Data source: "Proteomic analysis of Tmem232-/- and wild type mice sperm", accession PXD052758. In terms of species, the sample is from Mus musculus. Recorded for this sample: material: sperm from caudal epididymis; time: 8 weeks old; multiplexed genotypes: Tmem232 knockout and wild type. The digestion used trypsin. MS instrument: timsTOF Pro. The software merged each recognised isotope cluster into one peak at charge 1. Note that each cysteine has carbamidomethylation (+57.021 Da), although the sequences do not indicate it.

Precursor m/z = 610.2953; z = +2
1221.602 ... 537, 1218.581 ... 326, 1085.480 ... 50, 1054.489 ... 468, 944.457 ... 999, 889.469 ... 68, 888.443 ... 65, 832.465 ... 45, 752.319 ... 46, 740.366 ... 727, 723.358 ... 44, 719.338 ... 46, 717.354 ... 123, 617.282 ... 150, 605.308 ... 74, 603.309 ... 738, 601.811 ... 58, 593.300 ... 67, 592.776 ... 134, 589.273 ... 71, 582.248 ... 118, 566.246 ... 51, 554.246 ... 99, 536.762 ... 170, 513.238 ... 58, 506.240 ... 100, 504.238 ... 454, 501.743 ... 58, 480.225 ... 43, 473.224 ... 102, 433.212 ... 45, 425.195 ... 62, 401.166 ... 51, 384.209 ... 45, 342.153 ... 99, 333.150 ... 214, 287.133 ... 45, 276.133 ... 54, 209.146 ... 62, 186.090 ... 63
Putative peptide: FQGFHVAEER - confident
Modifications: none | Formula: C55H78N16O16 | Mass error: -1.7 ppm | Matched intensity: 54% | Bonds covered: 6 of 9 | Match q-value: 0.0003 | Protein match: 1-phosphatidylinositol 4,5-bisphosphate phosphodiesterase (Plcb4, Q91UZ1) | Protein's organism: Mus musculus | Observed mass: 1218.576 Da
Matched peaks: [(944.457, "y8"), (603.309, "y5"), (740.366, "y6"), (504.238, "y4"), (333.150, "b3"), (536.762, "y9(2+)"), (617.282, "b5"), (342.153, "GFH internal"), (276.133, "b2"), (287.133, "y2-NH3"), (480.225, "b4")]